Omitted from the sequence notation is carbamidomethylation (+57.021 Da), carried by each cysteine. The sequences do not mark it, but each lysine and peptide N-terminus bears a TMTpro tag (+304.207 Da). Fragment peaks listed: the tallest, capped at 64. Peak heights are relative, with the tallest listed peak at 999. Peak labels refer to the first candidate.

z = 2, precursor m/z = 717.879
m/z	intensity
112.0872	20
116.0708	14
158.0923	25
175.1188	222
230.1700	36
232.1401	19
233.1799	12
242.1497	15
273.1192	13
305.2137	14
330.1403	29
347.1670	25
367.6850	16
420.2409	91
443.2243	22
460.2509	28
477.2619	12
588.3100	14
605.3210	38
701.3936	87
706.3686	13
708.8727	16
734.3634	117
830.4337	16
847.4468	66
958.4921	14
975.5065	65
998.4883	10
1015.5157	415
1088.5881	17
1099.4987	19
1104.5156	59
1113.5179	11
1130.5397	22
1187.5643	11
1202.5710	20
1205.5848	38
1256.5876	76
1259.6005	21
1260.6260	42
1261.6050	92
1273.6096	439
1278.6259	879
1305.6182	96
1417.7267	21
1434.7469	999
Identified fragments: y1 at 175.1188, y3 at 347.1670, y4 at 460.2509, y5 at 588.3100, y6 at 701.3936, y7 at 830.4337, y8 at 958.4921, y9 at 1015.5157, b1 at 420.2409, b2 at 477.2619, b3 at 605.3210, b4 at 734.3634, b5 at 847.4468, b6 at 975.5065, b7 at 1088.5881, y1-NH3 at 158.0923, y2-NH3 at 273.1192, y3-NH3 at 330.1403, y4-NH3 at 443.2243, y9-NH3 at 998.4883, a4 at 706.3686, precursor-H2O++ at 708.8727, precursor at 1434.7469, imm. R-NH3 at 112.0872, intact tag at 305.2137
Candidates:
  DGQELQLGDR: 99%
PTMs: only the fixed ones
Intensity explained: 55%
Bond coverage: 8 of 9
Neutral mass: 1433.743 Da

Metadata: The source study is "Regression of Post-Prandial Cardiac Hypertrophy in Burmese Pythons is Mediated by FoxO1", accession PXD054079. Taxonomy: Python bivittatus. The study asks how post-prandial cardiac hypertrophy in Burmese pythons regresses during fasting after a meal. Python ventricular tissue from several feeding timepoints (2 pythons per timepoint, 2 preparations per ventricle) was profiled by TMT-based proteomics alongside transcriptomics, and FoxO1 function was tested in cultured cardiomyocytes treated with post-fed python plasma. Sample conditions: material: heart ventricle tissue; mixed: pooled feeding timepoints (TMT multiplex). Enzyme used for proteolysis: trypsin. The instrument in this experiment was Q Exactive HF-X. Where isotope peaks gave a fragment's charge, it was converted to its singly charged m/z.